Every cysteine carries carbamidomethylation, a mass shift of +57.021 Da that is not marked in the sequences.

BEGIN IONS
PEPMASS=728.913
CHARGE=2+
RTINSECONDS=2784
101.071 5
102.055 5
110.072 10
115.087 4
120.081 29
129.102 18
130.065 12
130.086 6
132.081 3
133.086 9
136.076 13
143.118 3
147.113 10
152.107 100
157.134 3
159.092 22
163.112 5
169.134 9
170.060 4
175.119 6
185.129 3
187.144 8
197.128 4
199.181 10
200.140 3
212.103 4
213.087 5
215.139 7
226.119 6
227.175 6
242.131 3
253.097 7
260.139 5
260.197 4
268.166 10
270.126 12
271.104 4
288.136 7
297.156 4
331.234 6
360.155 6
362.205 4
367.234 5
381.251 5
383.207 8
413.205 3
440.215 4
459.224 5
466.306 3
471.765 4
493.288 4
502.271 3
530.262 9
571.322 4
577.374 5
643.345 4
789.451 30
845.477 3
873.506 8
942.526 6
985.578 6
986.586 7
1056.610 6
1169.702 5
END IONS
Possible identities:
1. WTLAK[+68.0262]PDFVALK (confidence 99%)
Modifications: crotonylation on K5 | Formula: C72H109N15O17 | Matched intensity: 40% | Backbone bonds with an ion: 8 of 11 | Protein's organism: Escherichia coli
Peaks accounted for:
- 120.081: immonium F
- 129.102: y1-H2O
- 130.086: y1-NH3
- 147.113: y1
- 159.092: immonium W
- 260.139: a2
- 260.197: y2
- 270.126: b2-H2O
- 288.136: b2
- 331.234: y3
- 360.155: PDF internal
- 381.251: LAK[+68.0262] internal
- 383.207: b3-H2O
- 459.224: PDFV internal
- 493.288: y8++
- 530.262: PDFVA internal
- 577.374: y5
- 643.345: PDFVAL internal
- 789.451: y7
- 985.578: y8
- 986.586: y8 iso1
- 1056.610: y9
- 1169.702: y10

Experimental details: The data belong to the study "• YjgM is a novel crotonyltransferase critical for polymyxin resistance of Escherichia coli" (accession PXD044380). The sample was taken from Escherichia coli. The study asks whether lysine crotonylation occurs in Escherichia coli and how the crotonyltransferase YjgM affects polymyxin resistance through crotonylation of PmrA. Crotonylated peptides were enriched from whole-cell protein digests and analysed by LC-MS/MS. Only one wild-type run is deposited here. The protease used was trypsin. Fragment spectra were generated by HCD and measured on Q Exactive.